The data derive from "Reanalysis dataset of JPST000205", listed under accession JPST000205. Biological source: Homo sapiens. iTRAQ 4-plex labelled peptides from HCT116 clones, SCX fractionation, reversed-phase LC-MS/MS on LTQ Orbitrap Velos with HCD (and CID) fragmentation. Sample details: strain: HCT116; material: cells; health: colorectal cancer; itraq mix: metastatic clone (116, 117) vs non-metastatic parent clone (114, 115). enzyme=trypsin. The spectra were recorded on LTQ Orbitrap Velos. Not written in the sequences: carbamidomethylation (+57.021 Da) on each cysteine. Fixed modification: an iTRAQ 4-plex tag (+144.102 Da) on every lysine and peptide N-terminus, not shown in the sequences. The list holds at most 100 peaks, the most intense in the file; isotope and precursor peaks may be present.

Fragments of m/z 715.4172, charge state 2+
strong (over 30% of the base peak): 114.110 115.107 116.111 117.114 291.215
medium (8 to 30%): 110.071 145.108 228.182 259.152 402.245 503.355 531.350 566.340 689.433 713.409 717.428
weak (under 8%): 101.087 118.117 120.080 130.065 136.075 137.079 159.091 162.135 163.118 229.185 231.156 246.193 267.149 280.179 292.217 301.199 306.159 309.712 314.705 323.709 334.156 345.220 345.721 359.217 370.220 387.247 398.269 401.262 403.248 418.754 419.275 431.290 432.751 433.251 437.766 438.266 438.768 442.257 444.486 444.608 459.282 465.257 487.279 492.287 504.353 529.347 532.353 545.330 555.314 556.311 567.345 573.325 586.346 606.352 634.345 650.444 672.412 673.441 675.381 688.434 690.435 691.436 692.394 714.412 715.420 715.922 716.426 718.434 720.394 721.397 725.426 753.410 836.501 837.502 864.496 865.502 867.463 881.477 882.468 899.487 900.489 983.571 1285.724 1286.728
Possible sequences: {"NKWFFQK": 0.99}
Elemental formula: C62[13C]9H104N15[15N]3O13; Error: -3.1 ppm; Matched intensity: 81%; Bonds covered: 6 of 6; Order taken from the database: none
Assignments:
- 291.22: y(1)
- 419.28: y(2)
- 566.34: y(3)
- 713.41: y(4)
- 899.49: y(5)
- 586.35: y(6)(2+)
- 259.15: b(1)
- 531.35: b(2)
- 717.43: b(3)
- 864.50: b(4)
- 432.75: b(4)(2+)
- 401.26: y(2)-H2O
- 402.25: y(2)-NH3
- 882.47: y(5)-NH3
- 231.16: a(1)
- 503.36: a(2)
- 689.43: a(3)
- 836.50: a(4)
- 715.42: precursor(2+)
- 306.16: int. WF-CO
- 334.16: int. WF
- 431.29: int. KW-CO
- 459.28: int. KW
- 606.35: int. KWF
- 753.41: int. KWFF
- 120.08: imm F
- 159.09: imm W
- 145.11: whole tag
- 114.11: reporter ion
- 115.11: reporter ion
- 116.11: reporter ion
- 117.11: reporter ion
- 118.12: reporter ion M+1
- 292.22: y(1) M+1
- 403.25: y(2)-NH3 M+1
- 433.25: b(4)(2+) M+1
- 504.35: a(2) M+1
- 532.35: b(2) M+1
- 567.35: y(3) M+1
- 690.44: a(3) M+1
- 691.44: a(3) M+2
- 714.41: y(4) M+1
- 715.92: precursor(2+) M+1
- 716.43: precursor(2+) M+2
- 718.43: b(3) M+1
- 837.50: a(4) M+1
- 865.50: b(4) M+1
- 900.49: y(5) M+1